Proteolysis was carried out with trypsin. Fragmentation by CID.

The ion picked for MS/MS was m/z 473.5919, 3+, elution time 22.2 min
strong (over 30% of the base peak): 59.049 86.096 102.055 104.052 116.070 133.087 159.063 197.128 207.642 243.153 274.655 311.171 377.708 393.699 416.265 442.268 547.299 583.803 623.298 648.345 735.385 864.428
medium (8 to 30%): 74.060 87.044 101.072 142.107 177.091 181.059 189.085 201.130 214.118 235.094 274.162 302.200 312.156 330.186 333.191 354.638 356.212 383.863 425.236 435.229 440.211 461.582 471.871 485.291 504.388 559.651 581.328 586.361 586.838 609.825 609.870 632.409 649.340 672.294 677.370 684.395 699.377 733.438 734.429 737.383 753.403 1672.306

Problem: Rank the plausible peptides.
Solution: LSQLLESTMQIR (confidence 0.99)

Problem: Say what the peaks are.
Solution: 74.060: imm T, 86.096: imm L/I, 101.072: imm Q, 102.055: imm E, 104.052: imm M, 311.171: b3-H2O, 312.156: b3-NH3, 416.265: y3, 425.236: b4-NH3, 442.268: b4, 547.299: y4, 609.825: y10^2, 648.345: y5, 684.395: b6, 735.385: y6, 753.403: b7-H2O, 864.428: y7

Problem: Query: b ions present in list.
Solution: b4 and b6.

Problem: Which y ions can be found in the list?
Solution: y3, y4, y5, y6, y7 and y10.